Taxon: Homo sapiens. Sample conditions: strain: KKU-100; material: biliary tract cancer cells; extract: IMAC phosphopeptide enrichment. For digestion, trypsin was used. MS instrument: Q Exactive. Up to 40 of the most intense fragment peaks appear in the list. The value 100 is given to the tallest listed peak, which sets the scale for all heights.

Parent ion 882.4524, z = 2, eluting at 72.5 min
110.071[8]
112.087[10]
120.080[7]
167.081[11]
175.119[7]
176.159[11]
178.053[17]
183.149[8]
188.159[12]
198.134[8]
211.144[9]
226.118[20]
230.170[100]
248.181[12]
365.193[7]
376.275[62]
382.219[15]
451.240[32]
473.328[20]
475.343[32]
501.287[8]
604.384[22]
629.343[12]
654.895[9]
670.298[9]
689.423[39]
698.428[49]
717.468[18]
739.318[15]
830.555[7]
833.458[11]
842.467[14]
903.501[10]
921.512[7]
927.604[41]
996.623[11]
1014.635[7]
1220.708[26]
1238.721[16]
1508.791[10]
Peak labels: 376.275 -> y_1; 475.343 -> y_2; 604.384 -> y_3; 717.468 -> y_4; 830.555 -> y_5; 927.604 -> y_6; 670.298 -> b_5; 996.623 -> y_7-H3PO4; 689.423 -> y_10-H3PO4++; 739.318 -> b_6-H3PO4; 833.458 -> parent-H3PO4++; 382.219 -> internal-PQR; 112.087 -> Imm-R-NH3; 230.170 -> whole tag
Best hit: [Acetyl]-MDPQRS[Phospho]PLLEVK[TMT6plex]
Confidence in the match: 0.99
PTMs: acetylation on the N-terminus, phosphorylation on S6 and a TMT 6/10/11-plex tag on K12
Molecular formula: C71[13C]4H128N18[15N]O25PS
Monoisotopic mass: 1762.8892 Da
Mass error: +0.6 ppm
Explained intensity: 52%
Organism: Homo sapiens
Neutral mass: 1762.890 Da
Order taken from the database: M1-R5